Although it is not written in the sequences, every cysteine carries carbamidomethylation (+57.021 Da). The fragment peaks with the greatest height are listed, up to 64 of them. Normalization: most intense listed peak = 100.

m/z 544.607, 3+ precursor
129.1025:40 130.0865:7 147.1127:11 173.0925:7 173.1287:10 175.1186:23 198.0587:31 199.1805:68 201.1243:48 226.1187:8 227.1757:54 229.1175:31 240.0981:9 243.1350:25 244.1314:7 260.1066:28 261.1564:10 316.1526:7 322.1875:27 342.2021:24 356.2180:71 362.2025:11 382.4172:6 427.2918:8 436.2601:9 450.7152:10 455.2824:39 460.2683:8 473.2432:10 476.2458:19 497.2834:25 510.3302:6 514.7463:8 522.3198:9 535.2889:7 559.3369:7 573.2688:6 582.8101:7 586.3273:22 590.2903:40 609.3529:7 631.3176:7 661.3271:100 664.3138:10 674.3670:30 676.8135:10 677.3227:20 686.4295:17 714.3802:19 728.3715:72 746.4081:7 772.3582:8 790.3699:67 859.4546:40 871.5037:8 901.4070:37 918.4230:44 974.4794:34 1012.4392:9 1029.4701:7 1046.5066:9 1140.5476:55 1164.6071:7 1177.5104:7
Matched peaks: 147.11 y1, 261.16 y2, 362.20 y3, 476.25 y4, 590.29 y5, 661.33 y6, 790.37 y7, 918.42 y8, 227.18 b2, 356.22 b3, 455.28 b4, 586.33 b5, 714.38 b6, 129.10 y1-H2O, 130.09 y1-NH3, 244.13 y2-NH3, 173.09 y3-NH3^2, 573.27 y5-NH3, 772.36 y7-H2O, 901.41 y8-NH3, 450.72 y8-H2O^2, 1029.47 y9-NH3, 514.75 y9-H2O^2, 199.18 a2, 427.29 a4, 201.12 internal-EV-CO, 229.12 internal-EV, 243.14 internal-LE, 260.11 internal-MQ, 342.20 internal-LEV, 473.24 internal-LEVM
Peptide call: ILEVMQQEANNTNK
Estimated confidence: 99%
Modified residues: none
Molecular formula: C67H114N20O25S
Matched intensity: 62%
Bond coverage: 12 of 13
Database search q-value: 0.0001
Neutral mass: 1630.799 Da

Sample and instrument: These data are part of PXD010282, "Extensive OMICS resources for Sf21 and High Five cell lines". Organisms in this study: Spodoptera frugiperda and Trichoplusia ni. Experimental condition: strain: High Five; material: cells; extract: tryptic peptides, high pH reversed-phase prefractionated; method: MaxQuant Andromeda peak list, HCD FTMS. Digest: trypsin. Processing: isotope clusters collapsed and converted to charge 1; other peaks left as measured.